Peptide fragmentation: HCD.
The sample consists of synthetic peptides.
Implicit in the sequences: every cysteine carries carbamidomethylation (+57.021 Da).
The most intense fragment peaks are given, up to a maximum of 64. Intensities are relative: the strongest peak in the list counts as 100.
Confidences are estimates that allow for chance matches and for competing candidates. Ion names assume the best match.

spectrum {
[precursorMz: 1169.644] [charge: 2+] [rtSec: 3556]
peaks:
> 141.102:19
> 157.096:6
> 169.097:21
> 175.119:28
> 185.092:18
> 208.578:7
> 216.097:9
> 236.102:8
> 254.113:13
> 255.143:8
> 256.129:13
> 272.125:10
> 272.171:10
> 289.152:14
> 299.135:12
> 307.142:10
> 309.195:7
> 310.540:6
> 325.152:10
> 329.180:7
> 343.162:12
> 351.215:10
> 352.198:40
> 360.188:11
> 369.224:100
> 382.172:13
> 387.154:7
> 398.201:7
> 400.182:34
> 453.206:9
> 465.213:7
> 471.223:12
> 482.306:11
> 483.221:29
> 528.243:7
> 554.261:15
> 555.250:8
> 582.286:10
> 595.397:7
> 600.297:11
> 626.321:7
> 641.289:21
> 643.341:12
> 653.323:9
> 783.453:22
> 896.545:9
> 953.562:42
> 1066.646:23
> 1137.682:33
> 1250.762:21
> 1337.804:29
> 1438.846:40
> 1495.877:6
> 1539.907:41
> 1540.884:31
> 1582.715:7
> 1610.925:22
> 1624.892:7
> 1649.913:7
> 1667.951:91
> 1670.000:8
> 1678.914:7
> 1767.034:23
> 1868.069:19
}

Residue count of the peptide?
The peptide has 24 residues.

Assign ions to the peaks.
y1 +R 175.12, y2 +P 272.17, y3 +P 369.22, y4 +L 482.31, y5 +L 595.40, y7 +GM 783.45, y8 +L 896.55, y9 +G 953.56, y10 +L 1066.65, y11 +A 1137.68, y12 +L 1250.76, y13 +S 1337.80, y14 +T 1438.85, y15 +T 1539.91, y16 +A 1610.93, y17 +G 1667.95, y18 +V 1767.03, y19 +T 1868.07, b2 +AP 169.10, b3 +S 256.13, b4 +S 343.16, b5 +Q 471.22, y2-17 255.14, y3-18 351.22, y3-17 352.20, y17-18 1649.91, b4-18 325.15, b5-18 453.21, b6-18 554.26, b6-17 555.25, b7-18 653.32, a2 141.10, int(VG) 157.10, int(PS) 185.09, int(SQ) 216.10, int(PSS-18) 254.11, int(PSS) 272.13, int(QTV) 329.18, int(PSSQ) 400.18, int(PSSQTV) 600.30

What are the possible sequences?
APSSQTVGATTSLALGLGMLLPPR (prob. 0.99)

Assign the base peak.
m/z 369.224: y3, the last 3 residues (PPR), charge 1+.

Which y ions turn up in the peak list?
y1, y2, y3, y4, y5, y7, y8, y9, y10, y11, y12, y13, y14, y15, y16, y17, y18 and y19.

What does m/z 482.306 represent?
The peak at m/z 482.306 is y4: the last 4 residues (LPPR), charge 1+.

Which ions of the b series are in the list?
b2, b3, b4 and b5.